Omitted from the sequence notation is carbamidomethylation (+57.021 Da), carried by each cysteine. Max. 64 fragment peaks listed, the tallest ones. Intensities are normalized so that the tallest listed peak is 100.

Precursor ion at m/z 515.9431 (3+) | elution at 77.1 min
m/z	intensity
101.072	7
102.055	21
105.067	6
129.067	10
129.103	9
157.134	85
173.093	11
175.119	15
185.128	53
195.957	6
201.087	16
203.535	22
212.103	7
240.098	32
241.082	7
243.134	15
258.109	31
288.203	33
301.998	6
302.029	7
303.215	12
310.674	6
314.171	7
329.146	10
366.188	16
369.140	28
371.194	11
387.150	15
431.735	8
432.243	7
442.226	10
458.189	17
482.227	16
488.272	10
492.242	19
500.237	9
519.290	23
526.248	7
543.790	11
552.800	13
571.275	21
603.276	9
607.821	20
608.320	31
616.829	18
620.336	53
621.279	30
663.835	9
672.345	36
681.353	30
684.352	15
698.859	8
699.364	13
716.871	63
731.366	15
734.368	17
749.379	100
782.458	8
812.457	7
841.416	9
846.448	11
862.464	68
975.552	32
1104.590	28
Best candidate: KLAEQELIETSER
Probability: 90%
Modifications: none
Calculated monoisotopic mass: 1544.8046 Da
Observed mass: 1544.807 Da
Fragment annotation: 681.353 is b6-H2O; 621.279 is y5; 102.055 is E immonium; 492.242 is y4; 734.368 is y6; 175.119 is y1; 699.364 is b6; 603.276 is y5-H2O; 812.457 is b7; 101.072 is Q immonium

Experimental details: In terms of species, the sample is from Homo sapiens. Recorded for this sample: run type: pooled QC; method: Q Exactive HF-X, label-free data-dependent acquisition, unfractionated. The digesting enzyme was trypsin. The technique used to fragment the peptides was HCD.